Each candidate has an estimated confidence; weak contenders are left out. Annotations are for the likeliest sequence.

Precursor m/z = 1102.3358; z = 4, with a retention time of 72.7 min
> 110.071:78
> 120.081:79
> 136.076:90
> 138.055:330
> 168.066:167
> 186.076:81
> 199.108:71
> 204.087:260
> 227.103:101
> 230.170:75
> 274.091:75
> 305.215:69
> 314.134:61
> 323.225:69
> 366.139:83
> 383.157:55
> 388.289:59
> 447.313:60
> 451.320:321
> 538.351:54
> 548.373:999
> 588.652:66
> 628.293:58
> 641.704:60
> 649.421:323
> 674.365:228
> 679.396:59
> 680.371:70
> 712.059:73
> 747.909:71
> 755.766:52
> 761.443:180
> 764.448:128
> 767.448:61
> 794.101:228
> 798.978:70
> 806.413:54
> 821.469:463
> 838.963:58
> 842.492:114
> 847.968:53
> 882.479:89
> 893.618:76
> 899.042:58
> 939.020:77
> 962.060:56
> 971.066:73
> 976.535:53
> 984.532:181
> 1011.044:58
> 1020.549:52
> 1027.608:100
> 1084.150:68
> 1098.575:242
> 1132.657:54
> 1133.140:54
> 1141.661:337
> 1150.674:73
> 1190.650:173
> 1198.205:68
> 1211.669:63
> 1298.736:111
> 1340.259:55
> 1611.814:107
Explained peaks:
ion	m/z
y1	451.32
y2	548.37
y3	649.42
y4	764.45
y5	821.47
y6	984.53
y7	1098.58
y8	1211.67
y12	1611.81
y12 2+	806.41
b2	893.62
b2 2+	447.31
b7 2+	747.91
b9 2+	847.97
b12 2+	976.54
b13 3+	680.37
b15 2+	1133.14
b15 3+	755.77
b16 2+	1190.65
b16 3+	794.10
b9-H3PO4 2+	798.98
b9-H2O 2+	838.96
b10-H3PO4 2+	842.49
b10-H2O 2+	882.48
b11-H3PO4 2+	899.04
b11-H2O 2+	939.02
b13-H3PO4 2+	971.07
b13-H2O 2+	1011.04
b14-H3PO4 2+	1027.61
b15-H3PO4 2+	1084.15
b16-H3PO4 2+	1141.66
b17-H3PO4 2+	1198.21
b19-H3PO4 2+	1298.74
int(TP)	199.11
int(PE)	227.10
int(PES)	314.13
int(PESSIN)	628.29
immonium H	110.07
immonium Y	136.08
cleaved tag	305.22
First choice: [TMTpro]-K[TMTpro]RPS[Phospho]AEHSLSIGSLLDISNTPESSINYGDTPK[TMTpro]
Chance of being right: 0.80
Also possible: [TMTpro]-K[TMTpro]RPSAEHS[Phospho]LSIGSLLDISNTPESSINYGDTPK[TMTpro], 0.15
These differ only in where the modification sits.
Protein: Protein ECT2 (ECT2, Q9H8V3)
Protein positions: 403-434
Observed mass: 4405.314 Da

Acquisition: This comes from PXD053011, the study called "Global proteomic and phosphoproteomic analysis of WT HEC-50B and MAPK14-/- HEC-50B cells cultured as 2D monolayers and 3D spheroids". Derived from Homo sapiens. The study asks how 3D spheroid culture, which mimics malignant peritoneal effusion, changes the proteome and phosphoproteome of high grade endometrial carcinoma cells, and whether the kinase MAPK14 (p38a) is needed for these changes. Wild type and MAPK14 knockout HEC-50B cells were grown as 2D monolayers or 3D spheroids for 12 days in biological triplicate, then TMTpro 16plex labelled and pooled. These runs are the phosphopeptide-enriched fractions of the pooled plex. The sample: strain: HEC-50B; material: cells; time: 12 days culture; extract: phosphopeptides (Fe-NTA enrichment); mixed conditions: wild type and MAPK14 knockout, 2D monolayer and 3D spheroid; fraction: 2. Proteolytic enzyme: trypsin. Fragment spectra were generated by HCD and measured on Orbitrap Exploris 480.